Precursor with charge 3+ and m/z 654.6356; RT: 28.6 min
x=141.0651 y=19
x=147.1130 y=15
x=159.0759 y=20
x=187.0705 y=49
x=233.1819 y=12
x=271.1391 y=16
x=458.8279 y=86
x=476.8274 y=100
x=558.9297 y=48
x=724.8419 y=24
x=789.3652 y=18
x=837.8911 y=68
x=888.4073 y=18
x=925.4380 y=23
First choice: GETPEVETREDEEQSVK (0.90)
Precursor error: -0.6 ppm
Matched intensity: 50%
Neutral mass: 1960.885 Da
Assignments:
- 147.1130: y1
- 159.0759: a2
- 187.0705: b2
- 558.9297: y14³⁺
- 724.8419: y12²⁺
- 789.3652: y13²⁺
- 837.8911: y14²⁺
- 888.4073: y15²⁺

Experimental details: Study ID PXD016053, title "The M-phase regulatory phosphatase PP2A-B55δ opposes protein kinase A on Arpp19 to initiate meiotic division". Species of origin: Xenopus laevis. Digestion enzyme: trypsin. MS/MS acquired on Q Exactive Plus.